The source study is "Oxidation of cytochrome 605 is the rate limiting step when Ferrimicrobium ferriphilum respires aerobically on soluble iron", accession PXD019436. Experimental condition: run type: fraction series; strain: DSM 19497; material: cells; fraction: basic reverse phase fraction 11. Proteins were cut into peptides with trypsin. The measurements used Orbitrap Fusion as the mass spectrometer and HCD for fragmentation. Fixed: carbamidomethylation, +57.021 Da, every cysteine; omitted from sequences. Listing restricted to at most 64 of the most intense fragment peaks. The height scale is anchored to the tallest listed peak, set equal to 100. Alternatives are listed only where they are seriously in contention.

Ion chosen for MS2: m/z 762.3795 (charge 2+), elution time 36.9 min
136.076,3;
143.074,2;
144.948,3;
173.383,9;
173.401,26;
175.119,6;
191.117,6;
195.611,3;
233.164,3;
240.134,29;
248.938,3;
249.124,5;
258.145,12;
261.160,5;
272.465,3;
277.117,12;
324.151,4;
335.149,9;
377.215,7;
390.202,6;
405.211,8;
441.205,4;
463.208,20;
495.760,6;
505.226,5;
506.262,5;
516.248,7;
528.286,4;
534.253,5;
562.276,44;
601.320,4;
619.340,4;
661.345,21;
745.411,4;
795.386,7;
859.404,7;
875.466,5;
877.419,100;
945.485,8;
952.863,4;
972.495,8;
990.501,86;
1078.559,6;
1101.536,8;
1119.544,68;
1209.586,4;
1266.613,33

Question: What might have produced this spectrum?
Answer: GSLFELDTVVQCR
Reliability: confident, 99%
Could also be: none

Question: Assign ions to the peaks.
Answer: y7 877.419; y8 990.501; y9 1119.544; y4 562.276; y10 1266.613; b3-H2O 240.134; y5 661.345; y3 463.208; b3 258.145; internal FE 277.117; y2 335.149; y9-H2O 1101.536; b4 405.211; y8-H2O 972.495; y7-H2O 859.404; a4 377.215; b5-H2O 516.248; internal LFE 390.202; y1 175.119; y8^2+ 495.760; b5 534.253; a5 506.262; internal FE-CO 249.124; internal LF 261.160; internal FELD 505.226; internal LF-CO 233.164

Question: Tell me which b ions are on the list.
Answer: b3, b4 and b5.

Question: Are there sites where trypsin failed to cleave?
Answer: No missed cleavages.

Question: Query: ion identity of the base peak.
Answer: The ion y7 gives the peak at m/z 877.419; it corresponds to the last 7 residues (DTVVQCR), charge 1+.